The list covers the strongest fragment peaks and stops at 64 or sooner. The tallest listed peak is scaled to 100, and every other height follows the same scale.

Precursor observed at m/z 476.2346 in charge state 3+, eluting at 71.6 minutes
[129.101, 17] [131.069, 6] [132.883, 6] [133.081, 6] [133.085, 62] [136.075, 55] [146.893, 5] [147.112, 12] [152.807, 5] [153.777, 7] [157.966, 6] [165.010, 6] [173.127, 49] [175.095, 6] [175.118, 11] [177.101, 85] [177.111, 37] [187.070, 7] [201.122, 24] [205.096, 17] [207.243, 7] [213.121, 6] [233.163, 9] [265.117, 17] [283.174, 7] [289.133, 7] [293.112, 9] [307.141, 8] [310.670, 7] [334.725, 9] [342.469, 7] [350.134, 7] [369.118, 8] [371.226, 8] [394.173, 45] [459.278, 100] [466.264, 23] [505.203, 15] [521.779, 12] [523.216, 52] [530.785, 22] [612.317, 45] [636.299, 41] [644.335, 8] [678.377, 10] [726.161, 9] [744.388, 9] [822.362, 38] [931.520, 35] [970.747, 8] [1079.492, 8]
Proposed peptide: SLFGSIGEIESC(+57.02)K
Match probability: 0.99
Bonds covered: 8 of 12
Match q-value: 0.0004
Neutral mass: 1425.682 Da
Residues whose order the peaks leave open: S1-L2, G4-I6, G7-E8
Assignments: 147.112 y1, 307.141 y2, 394.173 y3, 523.216 y4, 636.299 y5, 822.362 y7, 1079.492 y10, 201.122 b2, 129.101 y1-H2O, 289.133 y2-H2O, 505.203 y4-H2O, 644.335 b7-H2O, 173.127 a2

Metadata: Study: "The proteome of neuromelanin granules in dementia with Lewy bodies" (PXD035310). Sample source (organism): Homo sapiens. The sample was digested using trypsin. Instrument: Orbitrap Fusion Lumos (fragmentation by HCD).